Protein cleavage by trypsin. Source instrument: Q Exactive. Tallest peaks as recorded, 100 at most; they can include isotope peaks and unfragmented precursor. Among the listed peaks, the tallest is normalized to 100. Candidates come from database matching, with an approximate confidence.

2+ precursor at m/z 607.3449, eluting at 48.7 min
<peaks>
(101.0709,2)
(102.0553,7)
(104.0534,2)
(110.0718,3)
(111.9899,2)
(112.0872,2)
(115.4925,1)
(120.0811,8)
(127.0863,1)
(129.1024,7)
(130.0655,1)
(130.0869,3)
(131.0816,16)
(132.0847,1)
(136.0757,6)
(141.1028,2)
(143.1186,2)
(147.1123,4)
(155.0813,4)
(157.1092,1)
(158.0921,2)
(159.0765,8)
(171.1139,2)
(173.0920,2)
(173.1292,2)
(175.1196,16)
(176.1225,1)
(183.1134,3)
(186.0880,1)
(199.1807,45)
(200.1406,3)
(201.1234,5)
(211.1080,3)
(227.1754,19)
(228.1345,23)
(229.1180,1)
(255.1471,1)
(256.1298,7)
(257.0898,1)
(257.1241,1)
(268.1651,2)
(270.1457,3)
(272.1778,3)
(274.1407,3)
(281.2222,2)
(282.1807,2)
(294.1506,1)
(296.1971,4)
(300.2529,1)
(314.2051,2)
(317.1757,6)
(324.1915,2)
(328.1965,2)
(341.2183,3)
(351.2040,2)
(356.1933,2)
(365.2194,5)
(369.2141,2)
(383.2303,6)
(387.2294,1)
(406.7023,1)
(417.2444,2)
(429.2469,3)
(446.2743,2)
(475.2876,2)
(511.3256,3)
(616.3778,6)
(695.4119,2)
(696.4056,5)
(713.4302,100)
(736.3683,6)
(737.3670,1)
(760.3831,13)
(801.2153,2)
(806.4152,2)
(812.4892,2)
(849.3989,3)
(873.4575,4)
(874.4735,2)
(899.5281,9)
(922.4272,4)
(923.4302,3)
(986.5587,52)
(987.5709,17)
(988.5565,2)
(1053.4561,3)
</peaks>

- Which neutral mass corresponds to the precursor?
  1212.675 Da; that is (m/z − 1.00728) times 2.

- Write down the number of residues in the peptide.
  Its length is 11 residues.

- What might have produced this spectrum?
  * LNLLGLNAEEK | strong, 95%

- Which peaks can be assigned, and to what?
  102.0553: Imm-E, 129.1024: y1-H2O, 130.0869: y1-NH3, 147.1123: y1, 200.1406: a2, 211.1080: b2-NH3, 228.1345: b2, 324.1915: b3-NH3, 341.2183: b3, 356.1933: int. GLNA, 511.3256: b5, 760.3831: y7, 873.4575: y8, 986.5587: y9, 987.5709: y9 13C
Likely co-fragmented peptide: LISSVPGLTGIR, 2+, precursor 606.87. Ions: 175.1196: y1, 227.1754: b2, 314.2051: b3, 446.2743: y4, 616.3778: y6, 713.4302: y7, 899.5281: y9